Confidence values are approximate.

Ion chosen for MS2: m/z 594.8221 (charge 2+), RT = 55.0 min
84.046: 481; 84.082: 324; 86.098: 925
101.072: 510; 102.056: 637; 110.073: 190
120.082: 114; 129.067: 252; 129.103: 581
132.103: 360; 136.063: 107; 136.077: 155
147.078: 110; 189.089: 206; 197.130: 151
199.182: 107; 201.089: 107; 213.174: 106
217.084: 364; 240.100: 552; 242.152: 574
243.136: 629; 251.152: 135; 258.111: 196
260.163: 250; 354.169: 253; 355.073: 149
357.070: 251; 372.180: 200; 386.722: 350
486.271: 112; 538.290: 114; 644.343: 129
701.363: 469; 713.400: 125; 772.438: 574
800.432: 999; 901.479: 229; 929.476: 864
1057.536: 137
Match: SELRSAGVEQL, probability 99%
Mods: none
Elemental formula: C49H85N15O19
Calculated mass: 1187.6146 Da
Precursor error: +12.6 ppm
Intensity explained: 74%
Backbone bonds with an ion: 7 of 10
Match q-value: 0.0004
Protein match: Protein FAM50A (FAM50A, Q14320)
Residues: 239-249
Organism: Homo sapiens
Measured neutral mass: 1187.630 Da
Ions assigned:
800.432 b8
86.098 Imm-L/I
929.476 b9
102.056 Imm-E
243.136 y2-NH3
242.152 y2-H2O
772.438 a8
240.100 internal-EQ-H2O
101.072 Imm-Q
84.046 Imm-E-H2O
701.363 b7
217.084 b2
132.103 y1
129.067 internal-AG
260.163 y2
901.479 a9
189.089 a2
372.180 y3-NH3
258.111 internal-EQ
1057.536 b10
644.343 b6
486.271 b4

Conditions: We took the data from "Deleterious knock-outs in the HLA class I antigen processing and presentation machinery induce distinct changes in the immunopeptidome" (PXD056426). In terms of species, the sample is from Homo sapiens. Sample conditions: strain: HAP1; material: cultured cells; extract: HLA class I immunopeptides (W6/32 immunoprecipitation). Data were acquired on peptides that had not been treated with a protease. Instrument: Q Exactive HF (fragmentation by HCD).